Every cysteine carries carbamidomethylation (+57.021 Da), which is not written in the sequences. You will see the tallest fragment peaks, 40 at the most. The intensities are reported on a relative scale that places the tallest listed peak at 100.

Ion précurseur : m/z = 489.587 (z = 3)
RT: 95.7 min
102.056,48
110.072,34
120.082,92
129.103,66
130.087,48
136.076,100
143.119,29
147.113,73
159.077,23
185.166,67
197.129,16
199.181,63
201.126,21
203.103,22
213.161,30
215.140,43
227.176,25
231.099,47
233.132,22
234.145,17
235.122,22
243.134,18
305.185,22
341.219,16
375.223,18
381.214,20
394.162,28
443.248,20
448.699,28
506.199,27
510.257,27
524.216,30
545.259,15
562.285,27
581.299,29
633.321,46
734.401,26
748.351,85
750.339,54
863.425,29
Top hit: VITEYLN(deam)AQESAK (prob. 99%)
PTMs: deamidation on N7 | Formula: C64H103N15O24 | Calculated monoisotopic mass: 1465.7300 Da | Explained intensity: 47% | From protein: Staphylococcal nuclease domain-containing protein 1 (SND1, Q7KZF4) | Protein positions: 874-886 | Taxon: Homo sapiens | Precursor neutral mass: 1465.739 Da
Peaks accounted for: y1 = 147.113; y3 = 305.185; y5 = 562.285; y6 = 633.321; y7 = 748.351; b2 = 213.161; b4 = 443.248; y1-H2O = 129.103; y1-NH3 = 130.087; y2-NH3 = 201.126; y5-NH3 = 545.259; a2 = 185.166; int. TEY = 394.162; imm(E) = 102.056; imm(Y) = 136.076

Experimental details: The material is from Homo sapiens. Sample conditions: material: colorectal tissue, microdissected cells (FFPE); clinical group: adenoma. The proteins were cleaved with trypsin. Fragmentation was done with HCD.